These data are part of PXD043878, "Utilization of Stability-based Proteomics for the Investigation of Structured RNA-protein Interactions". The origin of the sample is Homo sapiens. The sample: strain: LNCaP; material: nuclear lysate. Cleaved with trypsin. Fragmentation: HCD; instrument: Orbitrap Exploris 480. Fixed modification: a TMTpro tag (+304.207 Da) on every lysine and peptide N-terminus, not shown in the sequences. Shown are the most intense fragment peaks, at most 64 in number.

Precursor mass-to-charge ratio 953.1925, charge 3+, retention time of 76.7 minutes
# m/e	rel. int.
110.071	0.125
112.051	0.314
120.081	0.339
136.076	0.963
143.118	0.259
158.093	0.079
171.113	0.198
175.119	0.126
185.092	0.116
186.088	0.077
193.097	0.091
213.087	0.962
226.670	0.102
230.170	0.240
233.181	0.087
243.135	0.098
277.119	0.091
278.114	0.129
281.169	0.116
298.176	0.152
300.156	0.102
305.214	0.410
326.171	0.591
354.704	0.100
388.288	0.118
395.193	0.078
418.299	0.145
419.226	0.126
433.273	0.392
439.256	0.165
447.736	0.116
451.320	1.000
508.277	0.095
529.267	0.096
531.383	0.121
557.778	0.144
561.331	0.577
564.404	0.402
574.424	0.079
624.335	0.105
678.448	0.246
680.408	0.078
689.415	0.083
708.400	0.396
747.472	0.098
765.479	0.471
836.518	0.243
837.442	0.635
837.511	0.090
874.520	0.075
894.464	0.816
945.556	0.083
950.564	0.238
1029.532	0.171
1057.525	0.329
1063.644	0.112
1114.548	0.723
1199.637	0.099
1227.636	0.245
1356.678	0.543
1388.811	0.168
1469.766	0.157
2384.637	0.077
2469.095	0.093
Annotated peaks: 451.320 = y1, 564.404 = y2, 678.448 = y3, 765.479 = y4, 836.518 = y5, 950.564 = y6, 1063.644 = y7, 1388.811 = y10, 433.273 = b1, 561.331 = b2, 708.400 = b3, 837.442 = b4, 894.464 = b5, 1057.525 = b6, 1114.548 = b7, 1227.636 = b8, 1356.678 = b9, 1469.766 = b10, 747.472 = y4-H2O, 680.408 = a3, 1029.532 = a6, 1199.637 = a8, 143.118 = GL-CO internal, 158.093 = NA-CO internal, 171.113 = GL internal, 185.092 = PD-CO internal, 186.088 = NA internal, 213.087 = PD internal, 243.135 = LE internal, 277.119 = FE internal, 278.114 = GYG internal, 300.156 = GLE internal, 326.171 = IPD internal, 439.256 = IPDI internal, 624.335 = PDILNA internal, 120.081 = immonium F, 136.076 = immonium Y, 305.214 = intact tag
Ranked matches:
- QQFEGYGLEIPDILNASNLK, probability 0.99
Monoisotopic mass: 2856.5519 Da
Matched intensity: 81%
Cleavages seen: 17 of 19
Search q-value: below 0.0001
Observed mass: 2856.556 Da
Stretches of unproven order: P11-I13